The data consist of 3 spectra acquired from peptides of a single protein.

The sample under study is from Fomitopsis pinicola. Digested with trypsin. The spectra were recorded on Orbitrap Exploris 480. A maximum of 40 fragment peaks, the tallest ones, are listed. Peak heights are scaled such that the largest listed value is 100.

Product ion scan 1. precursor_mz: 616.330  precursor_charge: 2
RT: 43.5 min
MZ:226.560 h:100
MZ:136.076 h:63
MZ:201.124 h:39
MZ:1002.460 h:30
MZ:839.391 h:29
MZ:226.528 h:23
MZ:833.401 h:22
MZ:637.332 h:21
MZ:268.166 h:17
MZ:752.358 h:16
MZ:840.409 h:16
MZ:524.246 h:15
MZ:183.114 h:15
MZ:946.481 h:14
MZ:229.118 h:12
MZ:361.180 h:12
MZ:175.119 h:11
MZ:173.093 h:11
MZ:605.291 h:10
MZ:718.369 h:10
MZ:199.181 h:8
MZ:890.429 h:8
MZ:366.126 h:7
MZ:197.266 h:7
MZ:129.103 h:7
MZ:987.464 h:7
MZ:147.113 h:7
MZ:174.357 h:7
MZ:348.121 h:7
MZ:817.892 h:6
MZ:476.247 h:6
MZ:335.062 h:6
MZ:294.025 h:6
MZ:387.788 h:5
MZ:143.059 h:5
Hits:
1) ATIIDIEQNSK, probability 0.99
Peaks accounted for: y7 833.401, b3-H2O 268.166, y8 946.481, b2 173.093, y5 605.291, y6 718.369, y1-H2O 129.103, y1 147.113, y4 476.247

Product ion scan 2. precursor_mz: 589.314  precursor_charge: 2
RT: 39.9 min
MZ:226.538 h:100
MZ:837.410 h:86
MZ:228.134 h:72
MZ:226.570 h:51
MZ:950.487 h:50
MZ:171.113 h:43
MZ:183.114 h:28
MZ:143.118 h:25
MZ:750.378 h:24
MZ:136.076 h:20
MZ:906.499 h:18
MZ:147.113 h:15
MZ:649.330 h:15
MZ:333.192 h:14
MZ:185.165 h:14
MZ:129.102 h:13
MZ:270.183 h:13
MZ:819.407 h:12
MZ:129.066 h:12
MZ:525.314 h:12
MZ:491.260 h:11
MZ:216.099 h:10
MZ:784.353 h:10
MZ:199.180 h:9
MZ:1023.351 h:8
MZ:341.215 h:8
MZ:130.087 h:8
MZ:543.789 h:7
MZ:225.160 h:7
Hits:
1) GAVLSTSAGTWK, probability 0.99
Peaks accounted for: y8 837.410, b3 228.134, y9 950.487, int AV 171.113, int AV-CO 143.118, y7 750.378, y1 147.113, y6 649.330, y2 333.192, y1-H2O 129.102, y8-H2O 819.407, b2 129.066, y4 491.260, int SAG 216.099, b4 341.215, y1-NH3 130.087

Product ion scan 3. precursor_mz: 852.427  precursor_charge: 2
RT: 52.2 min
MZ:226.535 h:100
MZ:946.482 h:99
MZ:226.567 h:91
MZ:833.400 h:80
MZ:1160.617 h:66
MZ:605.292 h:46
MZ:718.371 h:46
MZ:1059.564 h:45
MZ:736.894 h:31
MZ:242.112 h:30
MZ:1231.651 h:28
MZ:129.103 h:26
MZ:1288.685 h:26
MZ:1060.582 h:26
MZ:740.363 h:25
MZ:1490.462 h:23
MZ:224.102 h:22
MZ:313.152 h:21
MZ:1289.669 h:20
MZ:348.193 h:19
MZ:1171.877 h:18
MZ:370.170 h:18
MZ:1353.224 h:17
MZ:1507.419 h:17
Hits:
1) SSGPSGATIIDIEQNSK, probability 0.99
Peaks accounted for: y8 946.482, y7 833.400, y10 1160.617, y5 605.292, y6 718.371, y9 1059.564, y14^2 736.894, int SGP 242.112, y11 1231.651, y1-H2O 129.103, y12 1288.685, b9-H2O 740.363, int SGP-H2O 224.102, int PSGA 313.152, y3 348.193

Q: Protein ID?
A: Aspergillopepsin (FOMPIDRAFT_1022551, S8FPQ4, Fomitopsis schrenkii).

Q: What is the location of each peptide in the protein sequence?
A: GAVLSTSAGTWK (66-77), SSGPSGATIIDIEQNSK (231-247), ATIIDIEQNSK (237-247).

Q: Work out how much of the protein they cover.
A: Covered residues: 29/264 (11%).